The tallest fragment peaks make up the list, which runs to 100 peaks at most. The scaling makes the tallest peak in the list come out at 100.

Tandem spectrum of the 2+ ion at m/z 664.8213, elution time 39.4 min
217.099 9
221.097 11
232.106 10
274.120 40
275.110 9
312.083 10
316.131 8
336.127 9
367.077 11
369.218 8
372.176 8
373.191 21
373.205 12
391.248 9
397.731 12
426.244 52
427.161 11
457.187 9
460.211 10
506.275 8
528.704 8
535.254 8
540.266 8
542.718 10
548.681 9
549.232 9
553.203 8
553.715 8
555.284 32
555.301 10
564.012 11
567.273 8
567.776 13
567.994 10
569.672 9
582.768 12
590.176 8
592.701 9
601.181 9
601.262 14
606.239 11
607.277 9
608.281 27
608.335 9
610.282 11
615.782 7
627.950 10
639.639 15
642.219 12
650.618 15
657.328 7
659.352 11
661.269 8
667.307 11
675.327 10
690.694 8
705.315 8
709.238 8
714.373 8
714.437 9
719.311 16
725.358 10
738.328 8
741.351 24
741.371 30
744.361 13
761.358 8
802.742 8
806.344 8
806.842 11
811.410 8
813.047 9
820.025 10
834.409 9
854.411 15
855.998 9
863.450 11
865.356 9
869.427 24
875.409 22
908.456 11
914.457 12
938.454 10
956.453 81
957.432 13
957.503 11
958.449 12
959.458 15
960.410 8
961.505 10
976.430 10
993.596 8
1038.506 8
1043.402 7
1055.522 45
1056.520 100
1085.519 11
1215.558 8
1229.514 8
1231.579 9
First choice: IC[Carbamidomethyl]VSQWEGPPR (almost certain, 99%)
Modified residues: carbamidomethylation on C2; Molecular formula: C58H89N17O17S; Monoisotopic mass: 1327.6343 Da; Intensity explained: 29%; Protein: Pleckstrin homology domain-containing family S member 1 (PLEKHS1, Q5SXH7); Residues: 343-353; Order not fixed by the main ion series: P9-R11
Explained peaks:
* 274.120 = b2
* 369.218 = y3
* 373.191 = b3
* 426.244 = y4
* 555.284 = y5
* 608.281 = y10++
* 741.371 = y6
* 869.427 = y7
* 938.454 = y8-H2O
* 956.453 = y8
* 960.410 = b8
* 1038.506 = y9-NH3
* 1055.522 = y9
* 1215.558 = y10

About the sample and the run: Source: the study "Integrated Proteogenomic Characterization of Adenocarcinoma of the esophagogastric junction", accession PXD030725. The sample derives from Homo sapiens. The sample: material: esophagogastric junction tissue. Digestion of the proteins employed trypsin. Analysis was carried out on autoflex.